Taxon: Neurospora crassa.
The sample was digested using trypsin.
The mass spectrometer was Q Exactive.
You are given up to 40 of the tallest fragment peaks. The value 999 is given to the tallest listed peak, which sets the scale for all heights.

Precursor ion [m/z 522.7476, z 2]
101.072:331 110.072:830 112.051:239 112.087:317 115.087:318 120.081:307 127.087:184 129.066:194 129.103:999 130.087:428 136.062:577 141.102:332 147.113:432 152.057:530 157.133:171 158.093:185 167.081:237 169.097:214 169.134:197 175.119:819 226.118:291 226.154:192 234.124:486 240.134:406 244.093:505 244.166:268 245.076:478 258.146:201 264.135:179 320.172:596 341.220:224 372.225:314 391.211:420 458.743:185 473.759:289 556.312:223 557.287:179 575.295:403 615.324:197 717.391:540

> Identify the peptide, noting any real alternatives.
S[Phospho]IHAPSPQK
Match probability: 0.99

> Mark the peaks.
y1-H2O = 129.103, imm(H) = 110.072, b3-H3PO4 = 320.172, y1 = 147.113, y1-NH3 = 130.087, b4-H3PO4 = 391.211, b6-H3PO4 = 575.295, imm(Q) = 101.072, y3 = 372.225, precursor-H3PO4²⁺ = 473.759, y5 = 556.312, y2-NH3 = 258.146

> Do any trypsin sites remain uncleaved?
There are none.

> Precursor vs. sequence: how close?
The calculated value is m/z 522.7473, and the resulting error is +0.5 ppm.